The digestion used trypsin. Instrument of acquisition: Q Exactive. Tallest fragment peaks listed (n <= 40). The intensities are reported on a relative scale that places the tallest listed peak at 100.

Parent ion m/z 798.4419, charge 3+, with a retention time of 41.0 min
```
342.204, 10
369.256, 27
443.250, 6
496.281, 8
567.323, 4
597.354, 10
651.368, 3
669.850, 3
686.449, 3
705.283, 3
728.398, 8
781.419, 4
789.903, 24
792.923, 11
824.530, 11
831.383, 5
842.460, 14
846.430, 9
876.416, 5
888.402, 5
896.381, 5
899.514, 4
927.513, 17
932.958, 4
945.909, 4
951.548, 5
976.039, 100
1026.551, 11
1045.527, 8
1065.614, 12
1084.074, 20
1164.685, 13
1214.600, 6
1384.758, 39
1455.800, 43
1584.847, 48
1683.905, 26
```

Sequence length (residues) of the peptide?
A total of 22 residues.

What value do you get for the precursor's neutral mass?
2392.304 Da, obtained as 3 × (m/z − 1.00728).

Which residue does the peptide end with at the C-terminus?
K = lysine.

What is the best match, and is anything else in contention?
IIDTPGLVEAGYVNHQALELIK, probability 0.99

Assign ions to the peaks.
342.204	b3
443.250	b4
496.281	PGLVE internal
686.449	y6
728.398	y13++
781.419	b15-H2O++
792.923	y14++
842.460	y15++
927.513	y17++
951.548	y8
976.039	y18++
1026.551	y19++
1065.614	y9
1084.074	y20++
1164.685	y10
1384.758	y12
1455.800	y13
1584.847	y14
1683.905	y15

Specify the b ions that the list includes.
b3 and b4.

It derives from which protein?
Translocase of chloroplast 33, chloroplastic (TOC33, O23680), residues 88 to 109; the same sequence is also encoded elsewhere (other genes: 1).

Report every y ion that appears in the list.
y6, y8, y9, y10, y12, y13, y14, y15, y17, y18, y19 and y20.